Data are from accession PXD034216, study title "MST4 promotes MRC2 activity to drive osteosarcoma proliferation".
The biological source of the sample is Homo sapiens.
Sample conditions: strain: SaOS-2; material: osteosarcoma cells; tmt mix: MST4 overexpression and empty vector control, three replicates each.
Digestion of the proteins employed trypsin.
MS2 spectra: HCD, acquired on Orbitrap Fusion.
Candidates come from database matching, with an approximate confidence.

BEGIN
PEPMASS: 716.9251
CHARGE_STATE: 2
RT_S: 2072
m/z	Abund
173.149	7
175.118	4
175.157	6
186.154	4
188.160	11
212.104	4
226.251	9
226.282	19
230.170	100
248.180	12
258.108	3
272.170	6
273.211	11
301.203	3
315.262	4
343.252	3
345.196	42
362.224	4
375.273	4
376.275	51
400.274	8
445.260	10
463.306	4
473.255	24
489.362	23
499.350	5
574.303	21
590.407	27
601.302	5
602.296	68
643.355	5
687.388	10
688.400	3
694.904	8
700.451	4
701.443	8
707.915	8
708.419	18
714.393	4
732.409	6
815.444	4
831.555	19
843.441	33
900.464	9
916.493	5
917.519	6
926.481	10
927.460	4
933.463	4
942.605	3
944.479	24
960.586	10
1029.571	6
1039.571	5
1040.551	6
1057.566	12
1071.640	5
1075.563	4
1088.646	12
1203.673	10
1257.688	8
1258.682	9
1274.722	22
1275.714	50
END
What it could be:
#1 [+229.1629]-DQEIQTLK[+229.1629] | 0.99
Mods: a TMT 6/10/11-plex tag on the N-terminus and a TMT 6/10/11-plex tag on K8
Theoretical neutral mass: 1431.8339 Da
Precursor error: +1.2 ppm
Intensity explained: 65%
Cleavages seen: 6 of 7
Protein's organism: Homo sapiens
Neutral mass: 1431.836 Da
Order taken from the database: I4-Q5
Ion assignments: 376.275 (y1 +K[+229.1629]); 489.362 (y2 +L); 590.407 (y3 +T); 831.555 (y5 +IQ); 960.586 (y6 +E); 1088.646 (y7 +Q); 345.196 (b1 +[+229.1629]-D); 473.255 (b2 +Q); 602.296 (b3 +E); 843.441 (b5 +IQ); 944.479 (b6 +T); 1057.566 (b7 +L); 700.451 (y4-H2O); 701.443 (y4-NH3); 926.481 (b6-H2O); 927.460 (b6-NH3); 1039.571 (b7-H2O); 1040.551 (b7-NH3); 445.260 (a2); 574.303 (a3); 815.444 (a5); 916.493 (a6); 1029.571 (a7); 707.915 (p-H2O++); 708.419 (p-NH3++); 258.108 (int. QE); 230.170 (cleaved tag)